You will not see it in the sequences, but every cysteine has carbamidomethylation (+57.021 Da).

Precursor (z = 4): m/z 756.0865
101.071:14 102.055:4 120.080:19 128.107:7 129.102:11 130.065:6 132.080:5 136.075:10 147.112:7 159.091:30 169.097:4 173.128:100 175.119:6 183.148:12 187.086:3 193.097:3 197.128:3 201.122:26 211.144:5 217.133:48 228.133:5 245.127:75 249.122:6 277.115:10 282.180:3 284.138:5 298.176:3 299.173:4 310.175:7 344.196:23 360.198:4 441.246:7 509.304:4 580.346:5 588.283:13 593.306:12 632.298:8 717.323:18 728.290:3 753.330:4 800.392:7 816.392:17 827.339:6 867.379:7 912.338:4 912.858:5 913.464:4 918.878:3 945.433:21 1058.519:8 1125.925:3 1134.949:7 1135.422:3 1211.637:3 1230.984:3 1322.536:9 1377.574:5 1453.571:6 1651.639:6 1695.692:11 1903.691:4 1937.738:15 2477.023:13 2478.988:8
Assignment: TVPFVPISGWNGDNMIEASTNCPWYK with a calcium ion in place of two protons (+37.947 Da); the site is not settled (40%)
Interpreted peaks:
173.128,a2
159.091,W immonium
201.122,b2
344.196,int. VPF
120.080,F immonium
1937.738,y16
593.306,y4
129.102,y1-H2O
136.075,Y immonium
441.246,int. PFVP
147.112,y1
310.175,y2
867.379,y6
1651.639,y13
753.330,y5
1125.925,y19-NH3++
1230.984,y21-NH3++
298.176,b3

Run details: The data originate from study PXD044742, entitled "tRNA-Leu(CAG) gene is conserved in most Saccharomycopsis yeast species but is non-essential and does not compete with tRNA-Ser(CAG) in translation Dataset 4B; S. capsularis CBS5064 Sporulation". Biological source: Saccharomycopsis capsularis. Recorded for this sample: strain: CBS 5064; material: cells; treatment: sporulation conditions; medium: YM agar; time: 24 days at 25 °C. Digestion of the proteins employed trypsin. The data come from Q Exactive. Charge deconvolution was applied to those fragments whose charge was readable.